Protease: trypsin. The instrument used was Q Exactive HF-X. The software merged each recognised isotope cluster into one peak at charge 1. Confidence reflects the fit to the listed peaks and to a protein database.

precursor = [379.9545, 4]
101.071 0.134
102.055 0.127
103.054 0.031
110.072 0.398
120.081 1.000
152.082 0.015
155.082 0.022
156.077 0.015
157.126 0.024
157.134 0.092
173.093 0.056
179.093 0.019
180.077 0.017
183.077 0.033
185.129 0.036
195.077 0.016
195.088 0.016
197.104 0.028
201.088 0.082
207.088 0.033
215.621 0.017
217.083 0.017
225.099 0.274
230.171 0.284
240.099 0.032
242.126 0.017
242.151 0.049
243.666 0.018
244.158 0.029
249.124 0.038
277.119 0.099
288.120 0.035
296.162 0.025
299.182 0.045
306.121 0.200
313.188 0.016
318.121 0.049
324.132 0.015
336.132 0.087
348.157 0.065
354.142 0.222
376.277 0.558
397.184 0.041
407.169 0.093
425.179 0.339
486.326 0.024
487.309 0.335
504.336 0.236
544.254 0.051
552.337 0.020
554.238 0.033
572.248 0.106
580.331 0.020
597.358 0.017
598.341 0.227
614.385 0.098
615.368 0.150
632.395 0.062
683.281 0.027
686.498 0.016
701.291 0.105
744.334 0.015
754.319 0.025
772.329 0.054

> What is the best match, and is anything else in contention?
HSEAFEALQQK(+229.16) 99%

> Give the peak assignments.
101.071 is imm Q, 102.055 is imm E, 110.072 is imm H, 120.081 is imm F, 157.134 is internal-AL-CO, 173.093 is internal-EA-CO, 183.077 is internal-EA-H2O, 185.129 is internal-AL, 197.104 is a2, 201.088 is internal-EA, 207.088 is b2-H2O, 217.083 is internal-SE, 225.099 is b2, 230.171 is intact tag, 242.151 is internal-LQ, 244.158 is y2-NH3(2+), 249.124 is internal-FE-CO, 277.119 is internal-FE, 288.120 is internal-SEA, 313.188 is internal-ALQ, 336.132 is b3-H2O, 348.157 is internal-EAF, 354.142 is b3, 376.277 is y1, 397.184 is a4, 407.169 is b4-H2O, 425.179 is b4, 486.326 is y2-H2O, 487.309 is y2-NH3, 504.336 is y2, 544.254 is a5, 554.238 is b5-H2O, 572.248 is b5, 614.385 is y3-H2O, 615.368 is y3-NH3, 632.395 is y3, 683.281 is b6-H2O, 701.291 is b6, 744.334 is a7, 754.319 is b7-H2O, 772.329 is b7